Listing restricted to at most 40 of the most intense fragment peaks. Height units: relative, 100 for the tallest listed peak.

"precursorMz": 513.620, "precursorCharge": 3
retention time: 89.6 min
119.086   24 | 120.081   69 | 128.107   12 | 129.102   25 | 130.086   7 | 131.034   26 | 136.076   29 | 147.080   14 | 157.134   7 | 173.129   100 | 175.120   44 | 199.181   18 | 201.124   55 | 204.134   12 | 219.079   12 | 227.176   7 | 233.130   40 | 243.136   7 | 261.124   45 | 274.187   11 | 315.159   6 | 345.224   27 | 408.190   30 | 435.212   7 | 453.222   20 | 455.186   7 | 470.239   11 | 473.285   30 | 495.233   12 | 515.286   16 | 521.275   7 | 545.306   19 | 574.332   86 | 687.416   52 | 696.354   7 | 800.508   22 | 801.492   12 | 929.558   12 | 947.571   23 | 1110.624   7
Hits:
#1 SLMPYFLLTQAVR (0.99)
PTMs: none
Molecular formula: C72H115N17O18S
Explained intensity: 73%
Backbone bonds with an ion: 10 of 12
Matched peaks:
120.08	Imm-F
136.08	Imm-Y
173.13	a2
175.12	y1
199.18	int(LL-28)
201.12	b2
227.18	int(LL)
233.13	int(PY-28)
261.12	int(PY)
274.19	y2
345.22	y3
408.19	int(PYF)
473.29	y4
521.28	int(PYFL)
574.33	y5
687.42	y6
800.51	y7
929.56	y8-18
947.57	y8
1110.62	y9

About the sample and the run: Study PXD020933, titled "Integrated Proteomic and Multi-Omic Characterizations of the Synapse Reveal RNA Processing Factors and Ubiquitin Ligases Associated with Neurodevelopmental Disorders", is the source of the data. Species listed for the study: Homo sapiens and Mus musculus. Digestion: trypsin. MS instrument: Q Exactive | fragmentation: HCD.